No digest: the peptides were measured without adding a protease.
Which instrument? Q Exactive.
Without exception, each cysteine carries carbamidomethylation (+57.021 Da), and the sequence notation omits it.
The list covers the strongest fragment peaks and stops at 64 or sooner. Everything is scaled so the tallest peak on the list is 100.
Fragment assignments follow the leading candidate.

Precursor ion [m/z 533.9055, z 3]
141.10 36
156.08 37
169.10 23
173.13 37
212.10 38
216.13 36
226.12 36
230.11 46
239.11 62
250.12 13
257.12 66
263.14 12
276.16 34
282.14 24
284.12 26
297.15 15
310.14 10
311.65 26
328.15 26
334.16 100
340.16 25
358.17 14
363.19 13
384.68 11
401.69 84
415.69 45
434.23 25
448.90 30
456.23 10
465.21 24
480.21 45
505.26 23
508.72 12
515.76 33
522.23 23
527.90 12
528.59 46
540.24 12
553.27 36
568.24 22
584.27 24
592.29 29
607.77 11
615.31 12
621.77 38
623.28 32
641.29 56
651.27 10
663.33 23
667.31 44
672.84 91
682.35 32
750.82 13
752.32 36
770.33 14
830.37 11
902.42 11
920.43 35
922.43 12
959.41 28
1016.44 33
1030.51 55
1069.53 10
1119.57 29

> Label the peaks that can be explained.
257.12 → y2 +HT
358.17 → y3 +T
584.27 → y5 +PE
641.29 → y6 +G
770.33 → y7 +E
750.82 → y12^2+
553.27 → b4
667.31 → b5 +N
334.16 → b5^2+
830.37 → b6 +Y
415.69 → b6^2+
959.41 → b7 +E
480.21 → b7^2+
1016.44 → b8 +G
508.72 → b8^2+
621.77 → b10^2+ +PE
239.11 → y2-H2O
340.16 → y3-H2O
623.28 → y6-H2O
752.32 → y7-H2O
527.90 → parent-H2O^3+
284.12 → int(EGP)
310.14 → int(PET-H2O)
328.15 → int(PET)
465.21 → int(PETH)
568.24 → int(CRHN)

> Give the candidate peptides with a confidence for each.
VCRHNYEGPETHT (prob. 99%)

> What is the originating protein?
H-2 class II histocompatibility antigen, A beta chain (H2-Ab1, P14483, Mus musculus), residues 105 to 117 (not unique: other genes encoding it, 6).

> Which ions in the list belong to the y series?
y2, y3, y5, y6, y7 and y12.